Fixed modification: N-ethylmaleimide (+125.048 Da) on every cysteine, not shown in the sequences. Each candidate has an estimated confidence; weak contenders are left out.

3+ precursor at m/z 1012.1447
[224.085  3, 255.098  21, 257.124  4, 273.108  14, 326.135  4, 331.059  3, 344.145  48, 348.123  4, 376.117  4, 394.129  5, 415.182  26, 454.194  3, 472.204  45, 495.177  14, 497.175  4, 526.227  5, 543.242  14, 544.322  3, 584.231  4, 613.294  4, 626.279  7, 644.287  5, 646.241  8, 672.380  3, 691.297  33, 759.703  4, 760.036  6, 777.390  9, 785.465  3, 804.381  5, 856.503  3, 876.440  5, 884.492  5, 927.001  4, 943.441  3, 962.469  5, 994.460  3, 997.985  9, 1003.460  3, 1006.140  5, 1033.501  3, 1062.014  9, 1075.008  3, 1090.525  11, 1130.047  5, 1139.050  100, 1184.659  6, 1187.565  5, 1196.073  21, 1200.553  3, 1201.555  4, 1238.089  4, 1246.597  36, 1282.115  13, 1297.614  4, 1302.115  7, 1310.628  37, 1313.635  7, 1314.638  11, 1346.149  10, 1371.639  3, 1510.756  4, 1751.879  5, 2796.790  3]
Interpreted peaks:
544.322: y5
672.380: y6 +Q
785.465: y7 +L
856.503: y8 +A
1751.879: y16
876.440: y16^2
962.469: y18^2 +GD
997.985: y19^2 +A
1033.501: y20^2 +A
1062.014: y21^2 +G
1090.525: y22^2 +G
1139.050: y23^2 +P
1196.073: y24^2 +N
1246.597: y25^2 +T
1282.115: y26^2 +A
1310.628: y27^2 +G
1346.149: y28^2 +A
273.108: b2 +(ac)-TE
344.145: b3 +A
415.182: b4 +A
472.204: b5 +G
543.242: b6 +A
644.287: b7 +T
1130.047: y23-H2O^2
1187.565: y24-NH3^2
1238.089: y25-NH3^2
1302.115: y27-NH3^2
255.098: b2-H2O
326.135: b3-H2O
454.194: b5-H2O
626.279: b7-H2O
1006.140: prec-H2O^3
257.124: internal GGAA
Ranked matches:
* (ac)-TEAAGATNPGGAAGDAESYGKEMALQSGRPK - almost certain
Modified residues: acetylation on the N-terminus; Formula: C125H200N38O48S; Theoretical neutral mass: 3033.4098 Da; Intensity explained: 73%; Bonds covered: 17 of 30; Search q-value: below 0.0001; Order not shown by the fragments: T1-E2, G14-D15, A16-M23, S27-K31

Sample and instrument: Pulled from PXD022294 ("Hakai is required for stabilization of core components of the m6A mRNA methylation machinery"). Sample origin: Drosophila melanogaster. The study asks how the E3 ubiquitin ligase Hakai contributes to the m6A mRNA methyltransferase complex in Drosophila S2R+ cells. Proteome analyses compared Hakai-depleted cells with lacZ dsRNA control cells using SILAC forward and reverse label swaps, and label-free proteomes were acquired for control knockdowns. Proteins were cut into peptides with trypsin. Fragmentation was carried out by HCD, with Q Exactive Plus as the instrument.